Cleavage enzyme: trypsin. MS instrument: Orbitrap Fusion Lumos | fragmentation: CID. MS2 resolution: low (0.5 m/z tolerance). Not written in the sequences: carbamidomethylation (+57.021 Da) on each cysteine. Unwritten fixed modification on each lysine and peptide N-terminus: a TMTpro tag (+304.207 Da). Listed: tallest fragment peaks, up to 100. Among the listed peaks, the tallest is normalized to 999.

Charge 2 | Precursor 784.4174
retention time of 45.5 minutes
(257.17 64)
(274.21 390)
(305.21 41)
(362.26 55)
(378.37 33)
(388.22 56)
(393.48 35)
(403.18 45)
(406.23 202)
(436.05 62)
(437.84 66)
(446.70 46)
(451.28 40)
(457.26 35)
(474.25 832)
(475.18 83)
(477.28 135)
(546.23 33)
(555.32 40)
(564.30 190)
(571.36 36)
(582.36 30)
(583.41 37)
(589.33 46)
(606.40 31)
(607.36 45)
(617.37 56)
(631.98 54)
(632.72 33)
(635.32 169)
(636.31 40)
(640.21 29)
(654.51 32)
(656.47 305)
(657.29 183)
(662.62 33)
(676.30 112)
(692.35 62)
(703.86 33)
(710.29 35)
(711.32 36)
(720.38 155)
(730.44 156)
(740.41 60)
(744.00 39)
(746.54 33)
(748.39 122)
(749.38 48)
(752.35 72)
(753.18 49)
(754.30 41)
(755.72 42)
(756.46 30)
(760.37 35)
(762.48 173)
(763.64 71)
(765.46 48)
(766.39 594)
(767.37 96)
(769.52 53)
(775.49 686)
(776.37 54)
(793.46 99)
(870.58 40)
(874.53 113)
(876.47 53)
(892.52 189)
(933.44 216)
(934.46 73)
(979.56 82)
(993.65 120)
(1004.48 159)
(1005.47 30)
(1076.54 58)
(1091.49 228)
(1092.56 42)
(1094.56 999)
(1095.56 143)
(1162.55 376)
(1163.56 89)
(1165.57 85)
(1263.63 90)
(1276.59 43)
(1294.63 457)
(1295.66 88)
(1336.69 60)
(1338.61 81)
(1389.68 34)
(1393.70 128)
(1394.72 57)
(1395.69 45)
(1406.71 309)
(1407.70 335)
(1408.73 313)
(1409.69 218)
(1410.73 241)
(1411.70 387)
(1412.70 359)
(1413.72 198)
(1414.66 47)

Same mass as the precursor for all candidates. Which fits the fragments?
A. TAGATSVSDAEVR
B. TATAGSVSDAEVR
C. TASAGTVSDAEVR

Select C (TASAGTVSDAEVR). Matched b and y ions by option: 19 for A, 19 for B and 25 for C.

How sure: 0.99
Labelled peaks:
ion	m/z
y2-NH3	257.17
y2	274.21
a1	378.37
y7++	388.22
y3	403.18
b1	406.23
y4-NH3	457.26
y4	474.25
y4 13C	475.18
b2	477.28
b3	564.30
y5-H2O	571.36
y5	589.33
a4	607.36
b4-H2O	617.37
b4	635.32
b4 13C	636.31
y6	676.30
b5	692.35
a6	765.46
b6	793.46
b7-H2O	874.53
y8	876.47
b7	892.52
y9	933.44
y9 13C	934.46
b8	979.56
y10	1004.48
y10 13C	1005.47
b9-H2O	1076.54
y11	1091.49
y11 13C	1092.56
b9	1094.56
b9 13C	1095.56
y12	1162.55
y12 13C	1163.56
b10	1165.57
b11-H2O	1276.59
b11	1294.63
b11 13C	1295.66
b12	1393.70
b12 13C	1394.72